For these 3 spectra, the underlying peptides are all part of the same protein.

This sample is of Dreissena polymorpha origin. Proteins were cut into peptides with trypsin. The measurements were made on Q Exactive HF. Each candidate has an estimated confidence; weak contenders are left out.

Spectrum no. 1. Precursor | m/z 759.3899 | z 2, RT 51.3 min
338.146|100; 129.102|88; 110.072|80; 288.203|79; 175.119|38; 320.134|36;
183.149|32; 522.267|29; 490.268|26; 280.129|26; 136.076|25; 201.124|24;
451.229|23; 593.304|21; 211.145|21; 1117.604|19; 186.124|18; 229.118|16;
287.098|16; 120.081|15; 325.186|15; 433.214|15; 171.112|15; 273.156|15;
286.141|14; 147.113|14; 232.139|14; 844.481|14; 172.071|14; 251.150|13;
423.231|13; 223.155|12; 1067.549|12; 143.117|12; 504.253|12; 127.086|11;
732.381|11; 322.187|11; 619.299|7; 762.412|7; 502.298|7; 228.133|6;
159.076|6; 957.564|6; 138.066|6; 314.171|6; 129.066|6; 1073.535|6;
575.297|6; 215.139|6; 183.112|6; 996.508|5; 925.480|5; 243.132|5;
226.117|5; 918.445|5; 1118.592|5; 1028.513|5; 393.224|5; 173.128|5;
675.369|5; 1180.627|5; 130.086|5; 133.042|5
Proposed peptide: EAHLAAYSGKPINF
Confidence: 99%
Peak labels: 280.13 -> y2 +NF; 490.27 -> y4 +PI; 762.41 -> y7 +SGK; 925.48 -> y8 +Y; 996.51 -> y9 +A; 1067.55 -> y10 +A; 1180.63 -> y11 +L; 338.15 -> b3 +EAH; 451.23 -> b4 +L; 522.27 -> b5 +A; 593.30 -> b6 +A; 1028.51 -> b10; 320.13 -> b3-H2O; 433.21 -> b4-H2O; 504.25 -> b5-H2O; 575.30 -> b6-H2O; 423.23 -> a4; 183.15 -> int(PI-CO); 186.12 -> int(GK); 211.15 -> int(PI); 223.16 -> int(HL-CO); 228.13 -> int(IN); 251.15 -> int(HL); 273.16 -> int(SGK); 322.19 -> int(AHL); 325.19 -> int(PIN); 393.22 -> int(AHLA); 110.07 -> imm(H); 120.08 -> imm(F); 136.08 -> imm(Y)

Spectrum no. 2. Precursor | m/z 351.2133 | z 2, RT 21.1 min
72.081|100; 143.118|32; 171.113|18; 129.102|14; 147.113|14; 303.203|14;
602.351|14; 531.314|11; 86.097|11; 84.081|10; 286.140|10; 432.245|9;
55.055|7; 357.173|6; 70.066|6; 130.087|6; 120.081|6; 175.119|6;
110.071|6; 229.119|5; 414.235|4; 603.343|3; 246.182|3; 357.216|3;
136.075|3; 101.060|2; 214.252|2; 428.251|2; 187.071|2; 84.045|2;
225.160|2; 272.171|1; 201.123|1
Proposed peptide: VAVEGVK
Confidence: 99%
Peak labels: 147.11 -> y1 +K; 246.18 -> y2 +V; 303.20 -> y3 +G; 432.25 -> y4 +E; 531.31 -> y5 +V; 602.35 -> y6 +A; 171.11 -> b2 +VA; 129.10 -> y1-H2O; 130.09 -> y1-NH3; 414.24 -> y4-H2O; 143.12 -> a2; 187.07 -> int(EG); 201.12 -> int(VE-CO); 229.12 -> int(VE); 286.14 -> int(VEG); 72.08 -> imm(V); 84.05 -> imm(E-H2O); 84.08 -> imm(K-NH3)

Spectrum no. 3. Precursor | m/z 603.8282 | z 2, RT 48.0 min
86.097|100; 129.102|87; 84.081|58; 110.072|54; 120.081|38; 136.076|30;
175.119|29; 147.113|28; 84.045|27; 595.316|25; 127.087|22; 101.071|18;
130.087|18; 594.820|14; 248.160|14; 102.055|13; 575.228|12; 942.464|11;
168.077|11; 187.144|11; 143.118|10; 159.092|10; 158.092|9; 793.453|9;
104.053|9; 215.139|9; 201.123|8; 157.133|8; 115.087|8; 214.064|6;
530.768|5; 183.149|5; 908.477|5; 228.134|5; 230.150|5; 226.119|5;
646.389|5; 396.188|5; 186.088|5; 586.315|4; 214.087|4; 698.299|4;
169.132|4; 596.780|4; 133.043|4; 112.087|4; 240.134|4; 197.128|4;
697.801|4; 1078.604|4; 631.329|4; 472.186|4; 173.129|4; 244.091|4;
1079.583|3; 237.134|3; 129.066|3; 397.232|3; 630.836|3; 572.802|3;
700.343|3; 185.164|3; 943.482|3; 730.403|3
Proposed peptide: QGLDFRLETK
Confidence: 99%
Peak labels: 147.11 -> y1 +K; 248.16 -> y2 +T; 646.39 -> y5 +RLE; 793.45 -> y6 +F; 397.23 -> y6(2+); 908.48 -> y7 +D; 1078.60 -> y9 +GL; 186.09 -> b2 +QG; 530.77 -> b9(2+); 129.10 -> y1-H2O; 130.09 -> y1-NH3; 230.15 -> y2-H2O; 168.08 -> b2-H2O; 396.19 -> b4-H2O; 700.34 -> b6-NH3; 942.46 -> b8-NH3; 101.07 -> a1; 158.09 -> a2; 594.82 -> p-H2O(2+); 595.32 -> p-NH3(2+); 84.05 -> imm(E-H2O); 84.08 -> imm(K-NH3); 86.10 -> imm(L/I); 102.06 -> imm(E); 112.09 -> imm(R-NH3); 120.08 -> imm(F)

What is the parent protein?
Dihydrolipoyl dehydrogenase (DPMN_117738, A0A9D4GJK4).

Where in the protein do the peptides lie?
QGLDFRLETK (266-275), VAVEGVK (288-294), EAHLAAYSGKPINF (493-506).

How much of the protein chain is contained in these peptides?
Together they cover 31 out of 506 residues (6%).